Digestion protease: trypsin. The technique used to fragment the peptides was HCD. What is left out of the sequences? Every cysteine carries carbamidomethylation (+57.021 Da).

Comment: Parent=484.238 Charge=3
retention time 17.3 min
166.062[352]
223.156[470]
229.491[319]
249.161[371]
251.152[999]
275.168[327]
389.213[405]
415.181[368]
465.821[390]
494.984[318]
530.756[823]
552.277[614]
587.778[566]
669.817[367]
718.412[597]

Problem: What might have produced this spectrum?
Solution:
1. IYNHEELYNQK (confidence 99%)

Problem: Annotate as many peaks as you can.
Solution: 275.168 = y2, 389.213 = y3, 552.277 = y4, 530.756 = y8++, 587.778 = y9++, 249.161 = a2

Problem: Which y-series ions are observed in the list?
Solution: y2, y3, y4, y8 and y9.

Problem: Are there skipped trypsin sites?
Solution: Missed sites: 0.

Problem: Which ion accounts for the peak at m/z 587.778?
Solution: m/z: 587.778 | Ion: y9++ | Description: the last 9 residues (NHEELYNQK), charge 2+